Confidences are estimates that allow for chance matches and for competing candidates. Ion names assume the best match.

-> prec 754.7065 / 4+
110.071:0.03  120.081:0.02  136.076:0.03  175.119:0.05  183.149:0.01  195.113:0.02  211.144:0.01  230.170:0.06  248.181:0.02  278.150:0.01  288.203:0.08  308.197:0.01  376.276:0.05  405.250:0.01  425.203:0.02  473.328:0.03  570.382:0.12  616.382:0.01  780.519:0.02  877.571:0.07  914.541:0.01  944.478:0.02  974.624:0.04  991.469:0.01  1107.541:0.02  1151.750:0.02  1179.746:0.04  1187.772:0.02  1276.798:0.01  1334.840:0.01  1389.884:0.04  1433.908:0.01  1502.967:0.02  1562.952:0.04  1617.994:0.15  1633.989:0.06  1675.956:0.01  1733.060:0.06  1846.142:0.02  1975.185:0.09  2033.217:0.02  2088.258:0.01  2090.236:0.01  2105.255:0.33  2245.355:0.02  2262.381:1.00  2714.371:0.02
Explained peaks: 136.076 (imm Y), 230.170 (intact tag), 308.197 (PLP internal), 376.276 (y1), 405.250 (PLPP internal), 425.203 (PPTE internal), 473.328 (y2), 570.382 (y3), 780.519 (y5), 877.571 (y6), 974.624 (y7), 1151.750 (a8), 1179.746 (b8), 1276.798 (b9), 1389.884 (b10), 1502.967 (b11), 1617.994 (b12)
Possible sequences:
* [TMT6plex]-IYRPLPPLPIIDPPTEPPPLPPK[TMT6plex] (very high, 99%)
Chemical formula: C141[13C]8H237N29[15N]2O34
Precursor mass error: -0.3 ppm
Share of listed intensity explained: 26%
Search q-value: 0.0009
Source protein: Rho guanine nucleotide exchange factor 5 (ARHGEF5, Q12774)
Measured neutral mass: 3014.797 Da
Residues whose order the peaks leave open: I1-L8, P13-E16, P19-L20

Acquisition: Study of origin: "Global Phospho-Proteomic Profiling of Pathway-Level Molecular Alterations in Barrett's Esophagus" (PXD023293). The material is from Homo sapiens. Experimental condition: material: esophageal biopsy; multiplexed: Barrett's esophagus, paired adjacent normal and non-Barrett's control biopsies. The digest was prepared with trypsin. Note that the instrument was Q Exactive HF-X. Peaks come from MaxQuant's processed lists, in which most multiply charged fragments are given as 1+.